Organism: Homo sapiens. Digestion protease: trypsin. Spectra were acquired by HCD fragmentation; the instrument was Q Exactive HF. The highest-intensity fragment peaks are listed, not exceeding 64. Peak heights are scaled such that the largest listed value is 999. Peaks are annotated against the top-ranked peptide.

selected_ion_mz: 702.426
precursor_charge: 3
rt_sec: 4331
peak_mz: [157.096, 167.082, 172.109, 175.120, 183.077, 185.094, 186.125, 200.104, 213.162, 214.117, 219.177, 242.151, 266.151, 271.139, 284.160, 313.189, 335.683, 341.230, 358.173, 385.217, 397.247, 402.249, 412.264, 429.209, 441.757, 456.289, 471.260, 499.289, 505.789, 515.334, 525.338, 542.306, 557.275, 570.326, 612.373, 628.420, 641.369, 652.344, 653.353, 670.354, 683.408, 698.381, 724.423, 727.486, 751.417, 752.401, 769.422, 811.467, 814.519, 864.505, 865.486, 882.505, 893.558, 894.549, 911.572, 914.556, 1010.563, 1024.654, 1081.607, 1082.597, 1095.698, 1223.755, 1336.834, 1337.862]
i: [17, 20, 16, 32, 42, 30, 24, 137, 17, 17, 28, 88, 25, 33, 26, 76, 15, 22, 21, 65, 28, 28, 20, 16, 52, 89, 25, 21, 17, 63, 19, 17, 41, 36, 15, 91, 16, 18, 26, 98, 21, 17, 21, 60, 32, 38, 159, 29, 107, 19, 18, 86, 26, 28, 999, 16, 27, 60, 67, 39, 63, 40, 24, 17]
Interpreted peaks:
mz,ion
911.572,y8
769.422,b8
200.104,b2
814.519,y7
670.354,b7
628.420,y5
456.289,y8^2
242.151,internal QL
882.505,b9
313.189,internal AQL
1081.607,b11
385.217,y3-NH3
1095.698,y10
515.334,y4
727.486,y6
1024.654,y9
183.077,b2-NH3
557.275,b6
1223.755,y11
752.401,b8-NH3
271.139,b3
751.417,b8-H2O
175.120,y1
185.094,internal PS
402.249,y3
894.549,y8-NH3
397.247,internal LPSV
1010.563,b10
893.558,y8-H2O
284.160,internal PSV
266.151,internal PSV-H2O
1336.834,y12
358.173,b4
167.082,internal PS-H2O
864.505,b9-H2O
652.344,b7-H2O
865.486,b9-NH3
213.162,internal LV
172.109,a2
429.209,b5
612.373,y11^2
What it could be:
1. AQASAQLVIQALPSVLINIR 0.99
PTMs: none
Calculated monoisotopic mass: 2104.2368 Da
Cleavages seen: 17 of 19
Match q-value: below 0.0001
Source protein: Basement membrane-specific heparan sulfate proteoglycan core protein (HSPG2, P98160)
Precursor neutral mass: 2104.256 Da